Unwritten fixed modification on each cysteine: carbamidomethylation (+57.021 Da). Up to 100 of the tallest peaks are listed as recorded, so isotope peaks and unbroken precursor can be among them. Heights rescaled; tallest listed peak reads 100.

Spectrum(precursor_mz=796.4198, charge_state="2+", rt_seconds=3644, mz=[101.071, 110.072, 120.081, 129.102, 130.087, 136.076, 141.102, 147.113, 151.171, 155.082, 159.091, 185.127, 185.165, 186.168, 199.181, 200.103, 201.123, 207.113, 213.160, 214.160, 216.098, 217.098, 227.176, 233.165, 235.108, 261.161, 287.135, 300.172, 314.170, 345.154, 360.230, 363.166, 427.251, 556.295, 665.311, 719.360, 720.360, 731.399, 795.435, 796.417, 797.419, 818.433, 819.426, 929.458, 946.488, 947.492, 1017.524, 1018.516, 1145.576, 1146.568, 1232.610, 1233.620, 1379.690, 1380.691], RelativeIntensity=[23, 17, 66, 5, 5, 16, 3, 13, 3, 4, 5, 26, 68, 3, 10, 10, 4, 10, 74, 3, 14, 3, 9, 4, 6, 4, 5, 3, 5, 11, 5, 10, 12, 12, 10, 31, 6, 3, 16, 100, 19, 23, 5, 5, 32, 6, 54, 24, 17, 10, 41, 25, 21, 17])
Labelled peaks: 101.07 immonium Q, 120.08 immonium F, 136.08 immonium Y, 185.13 y1+, 185.17 a2+, 186.17 a2+ isotope, 200.10 internal-QA, 207.11 internal-FS-CO, 213.16 b2+, 216.10 internal-SQ, 217.10 internal-FS-H2O, 233.17 internal-LF-CO, 235.11 internal-FS, 261.16 internal-LF, 287.14 internal-SQA, 314.17 y2+, 345.15 internal-FSQ-H2O, 360.23 b3+, 363.17 internal-FSQ, 427.25 y3+, 556.30 y4+, 719.36 y5+, 720.36 y5+ isotope, 796.42 precursor++, 818.43 y6+, 929.46 y7-NH3+, 946.49 y7+, 947.49 y7+ isotope, 1017.52 y8+, 1145.58 y9+, 1232.61 y10+, 1233.62 y10+ isotope, 1379.69 y11+, 1380.69 y11+ isotope
Peptide: VLFSQAQVYELER(+10.01) [confident]
PTMs: a heavy SILAC label on R13; Formula: C66[13C]6H112N14[15N]4O22; Monoisotopic mass: 1590.8281 Da; Precursor error: -1.9 ppm; Share of listed intensity explained: 82%; Cleavages seen: 11 of 12; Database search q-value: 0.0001; Stretches of unproven order: V1-L2

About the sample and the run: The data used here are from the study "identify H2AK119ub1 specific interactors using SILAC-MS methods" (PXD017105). The material is from Homo sapiens. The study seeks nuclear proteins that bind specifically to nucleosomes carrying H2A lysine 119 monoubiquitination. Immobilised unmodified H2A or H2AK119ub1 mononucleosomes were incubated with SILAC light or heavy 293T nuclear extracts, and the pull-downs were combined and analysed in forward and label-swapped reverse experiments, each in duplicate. The sample: strain: HEK293T; material: nuclear extract pull-down; extract: mononucleosome pull-down, in-gel digest; bait: H2AK119ub1 mononucleosome and unmodified H2A mononucleosome mixed. The protease used was trypsin. Data were collected with HCD fragmentation on Q Exactive.